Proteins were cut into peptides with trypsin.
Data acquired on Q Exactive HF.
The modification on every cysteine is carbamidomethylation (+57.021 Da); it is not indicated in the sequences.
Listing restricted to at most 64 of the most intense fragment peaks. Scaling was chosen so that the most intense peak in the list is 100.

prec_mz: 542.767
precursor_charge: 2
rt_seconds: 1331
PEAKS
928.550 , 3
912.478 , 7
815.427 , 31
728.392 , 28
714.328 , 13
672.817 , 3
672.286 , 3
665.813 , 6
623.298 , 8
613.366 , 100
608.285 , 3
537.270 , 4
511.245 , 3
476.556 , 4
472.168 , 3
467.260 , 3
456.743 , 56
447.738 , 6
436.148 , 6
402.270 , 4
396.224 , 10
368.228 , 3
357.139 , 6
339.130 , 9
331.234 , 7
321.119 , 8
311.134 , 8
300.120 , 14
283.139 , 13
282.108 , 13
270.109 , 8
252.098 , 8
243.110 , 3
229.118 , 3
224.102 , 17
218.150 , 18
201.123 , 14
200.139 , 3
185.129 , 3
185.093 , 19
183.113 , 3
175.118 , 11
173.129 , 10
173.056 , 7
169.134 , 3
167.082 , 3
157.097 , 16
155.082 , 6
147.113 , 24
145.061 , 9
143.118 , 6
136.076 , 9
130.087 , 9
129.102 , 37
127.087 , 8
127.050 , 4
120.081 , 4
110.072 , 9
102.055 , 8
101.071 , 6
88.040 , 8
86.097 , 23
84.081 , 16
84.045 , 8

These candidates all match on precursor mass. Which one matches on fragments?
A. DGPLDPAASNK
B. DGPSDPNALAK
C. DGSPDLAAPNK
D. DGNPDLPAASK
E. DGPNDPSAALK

B. b and y ions matched in the spectrum: 6 for A, 13 for B, 8 for C, 4 for D and 8 for E.

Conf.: high, 99%
Assigned peaks: 84.081 = imm. K-NH3, 86.097 = imm. L/I, 88.040 = a1, 127.087 = internal GP-CO, 129.102 = y1-H2O, 130.087 = y1-NH3, 145.061 = a2, 147.113 = y1, 155.082 = internal GP, 157.097 = internal PS-CO, 167.082 = internal PS-H2O, 173.056 = b2, 185.093 = internal PS, 185.129 = internal AL, 200.139 = y2-H2O, 201.123 = y2-NH3, 218.150 = y2, 252.098 = b3-H2O, 270.109 = b3, 282.108 = internal PSD-H2O, 283.139 = internal PNA, 300.120 = internal PSD, 331.234 = y3, 339.130 = b4-H2O, 357.139 = b4, 396.224 = internal PNAL, 402.270 = y4, 447.738 = y9-H2O++, 456.743 = y9++, 467.260 = internal PNALA, 472.168 = b5, 613.366 = y6, 728.392 = y7, 815.427 = y8, 912.478 = y9